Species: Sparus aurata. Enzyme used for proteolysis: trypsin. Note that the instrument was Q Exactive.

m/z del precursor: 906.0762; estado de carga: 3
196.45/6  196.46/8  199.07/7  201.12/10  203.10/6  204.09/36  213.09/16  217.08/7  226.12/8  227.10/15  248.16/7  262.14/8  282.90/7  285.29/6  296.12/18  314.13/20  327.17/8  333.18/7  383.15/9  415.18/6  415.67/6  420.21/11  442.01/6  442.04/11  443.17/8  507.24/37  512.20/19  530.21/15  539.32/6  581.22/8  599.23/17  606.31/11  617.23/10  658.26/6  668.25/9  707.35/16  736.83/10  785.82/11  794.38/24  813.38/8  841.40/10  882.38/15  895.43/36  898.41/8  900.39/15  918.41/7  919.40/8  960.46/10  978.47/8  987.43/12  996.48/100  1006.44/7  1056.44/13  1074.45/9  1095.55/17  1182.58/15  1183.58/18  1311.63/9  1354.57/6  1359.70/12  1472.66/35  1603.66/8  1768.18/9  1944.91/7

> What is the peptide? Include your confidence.
ESSPESSTLSSPDTESVTTSTVSSADK
Estimated probability: 98%

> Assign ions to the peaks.
199.07: b2-H2O; 201.12: internal LS; 203.10: internal TT; 213.09: internal PD; 217.08: b2; 227.10: internal PE; 262.14: y2; 296.12: internal SPE-H2O; 314.13: internal SPE; 333.18: y3; 383.15: b4-H2O; 420.21: y4; 443.17: internal PDTE; 507.24: y5; 512.20: b5-H2O; 530.21: b5; 599.23: b6-H2O; 606.31: y6; 617.23: b6; 707.35: y7; 794.38: y8; 895.43: y9; 900.39: precursor-NH3^3+; 918.41: b9; 978.47: y10-H2O; 987.43: b10-H2O; 996.48: y10; 1074.45: b11-H2O; 1095.55: y11; 1182.58: y12; 1183.58: y12 iso1; 1311.63: y13; 1603.66: b16-H2O

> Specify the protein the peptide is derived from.
Protein phosphatase 1 regulatory subunit (ppp1r12c, A0A671TMA3), residues 394 to 420.

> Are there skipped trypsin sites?
Missed sites: 0.